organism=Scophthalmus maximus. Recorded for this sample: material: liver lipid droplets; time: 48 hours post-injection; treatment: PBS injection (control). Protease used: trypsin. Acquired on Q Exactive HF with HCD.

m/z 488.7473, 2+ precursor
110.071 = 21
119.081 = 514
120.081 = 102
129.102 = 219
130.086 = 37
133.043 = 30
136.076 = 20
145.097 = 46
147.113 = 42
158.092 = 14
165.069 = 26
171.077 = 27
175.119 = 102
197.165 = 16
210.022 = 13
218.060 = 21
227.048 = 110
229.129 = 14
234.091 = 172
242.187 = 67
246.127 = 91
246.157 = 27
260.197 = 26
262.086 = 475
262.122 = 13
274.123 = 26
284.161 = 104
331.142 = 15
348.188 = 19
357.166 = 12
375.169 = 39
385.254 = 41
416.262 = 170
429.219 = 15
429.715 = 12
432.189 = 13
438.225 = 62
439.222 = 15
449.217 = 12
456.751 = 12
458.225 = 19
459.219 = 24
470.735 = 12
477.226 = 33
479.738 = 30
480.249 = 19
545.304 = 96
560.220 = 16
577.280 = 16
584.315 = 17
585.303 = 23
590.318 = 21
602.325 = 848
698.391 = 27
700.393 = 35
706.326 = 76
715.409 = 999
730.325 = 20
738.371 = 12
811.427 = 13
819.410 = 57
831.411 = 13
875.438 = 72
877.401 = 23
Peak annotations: 133.043 is imm. C(cam) | 158.092 is y1-NH3 | 175.119 is y1 | 229.129 is y2-NH3 | 234.091 is a2 | 246.127 is internal-C(cam)L-CO | 246.157 is y2 | 262.086 is b2 | 274.123 is internal-C(cam)L | 331.142 is internal-C(cam)LG | 375.169 is b3 | 416.262 is y4 | 429.219 is y8-H2O^2 | 429.715 is y8-NH3^2 | 432.189 is b4 | 438.225 is y8^2 | 479.738 is parent-H2O^2 | 545.304 is y5 | 584.315 is y6-H2O | 585.303 is y6-NH3 | 602.325 is y6 | 715.409 is y7 | 875.438 is y8
Putative peptide: TC(cam)LGEGLAR (prob. 0.99)
Molecular formula: C39H69N13O14S | Share of listed intensity explained: 63% | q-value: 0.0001 | Observed mass: 975.480 Da